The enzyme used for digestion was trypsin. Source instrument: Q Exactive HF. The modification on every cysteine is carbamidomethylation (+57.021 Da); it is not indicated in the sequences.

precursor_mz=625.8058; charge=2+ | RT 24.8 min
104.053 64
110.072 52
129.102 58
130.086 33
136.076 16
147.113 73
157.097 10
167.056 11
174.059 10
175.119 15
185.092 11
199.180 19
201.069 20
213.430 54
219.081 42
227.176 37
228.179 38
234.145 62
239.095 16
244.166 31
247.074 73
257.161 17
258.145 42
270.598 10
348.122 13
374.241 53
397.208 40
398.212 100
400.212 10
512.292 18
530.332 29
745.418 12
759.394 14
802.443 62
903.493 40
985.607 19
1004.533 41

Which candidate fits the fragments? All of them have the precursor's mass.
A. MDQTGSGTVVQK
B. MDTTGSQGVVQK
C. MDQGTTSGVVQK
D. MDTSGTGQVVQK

MDTTGSQGVVQK, option B.

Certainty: 99%
Peak annotations: 147.113 y1 | 374.241 y3 | 530.332 y5 | 745.418 y7 | 802.443 y8 | 903.493 y9 | 1004.533 y10 | 247.074 b2 | 348.122 b3 | 129.102 y1-H2O | 130.086 y1-NH3 | 257.161 y2-H2O | 258.145 y2-NH3 | 219.081 a2 | 157.097 int GV | 104.053 imm. M